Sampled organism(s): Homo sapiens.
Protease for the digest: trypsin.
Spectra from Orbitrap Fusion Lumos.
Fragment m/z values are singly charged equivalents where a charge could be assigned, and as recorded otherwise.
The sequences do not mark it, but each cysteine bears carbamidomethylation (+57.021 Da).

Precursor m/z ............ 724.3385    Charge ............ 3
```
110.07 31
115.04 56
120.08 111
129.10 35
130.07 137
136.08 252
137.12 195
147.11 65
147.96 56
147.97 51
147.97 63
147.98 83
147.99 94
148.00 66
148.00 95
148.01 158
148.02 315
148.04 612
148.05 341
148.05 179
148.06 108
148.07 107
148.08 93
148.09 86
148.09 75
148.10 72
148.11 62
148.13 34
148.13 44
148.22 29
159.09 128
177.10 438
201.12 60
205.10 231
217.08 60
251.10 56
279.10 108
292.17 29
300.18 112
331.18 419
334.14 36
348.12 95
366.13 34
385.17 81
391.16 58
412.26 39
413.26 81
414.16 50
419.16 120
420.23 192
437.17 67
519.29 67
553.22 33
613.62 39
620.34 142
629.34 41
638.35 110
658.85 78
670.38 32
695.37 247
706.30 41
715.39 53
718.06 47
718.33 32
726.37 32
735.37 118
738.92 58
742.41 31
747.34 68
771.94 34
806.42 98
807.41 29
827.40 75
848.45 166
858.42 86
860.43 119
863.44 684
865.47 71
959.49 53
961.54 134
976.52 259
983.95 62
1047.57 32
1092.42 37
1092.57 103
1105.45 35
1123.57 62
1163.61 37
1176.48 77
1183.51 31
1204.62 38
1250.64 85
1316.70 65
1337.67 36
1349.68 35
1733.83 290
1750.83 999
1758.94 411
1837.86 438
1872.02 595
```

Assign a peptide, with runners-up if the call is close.
1) GFESPSDNSSAMLLQWHEK(+8.01) (confidence 99%)

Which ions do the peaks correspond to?
y15 at 1750.83; a2 at 177.10; y16 at 1837.86; b2 at 205.10; y1-H2O at 137.12; y6 at 848.45; y7 at 961.54; W immonium at 159.09; y5 at 735.37; F immonium at 120.08; y8 at 1092.57; y10 at 1250.64; y14 2+ at 827.40; y17 2+ at 983.95; int PSDN at 414.16; y9 at 1163.61; y11 at 1337.67; b3 at 334.14; precursor-H2O 3+ at 718.33; y12 2+ at 726.37; H immonium at 110.07

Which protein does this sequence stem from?
Actin-related protein 2/3 complex subunit 5 (ARPC5, O15511), residues 113 to 131.

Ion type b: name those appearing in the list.
b2 and b3.

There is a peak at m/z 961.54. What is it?
m/z: 961.54 | Ion: y7 | Description: the last 7 residues (LLQWHEK), charge 1+

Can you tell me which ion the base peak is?
Ion y15 is the peak at m/z 1750.83: the last 15 residues (PSDNSSAMLLQWHEK), charge 1+.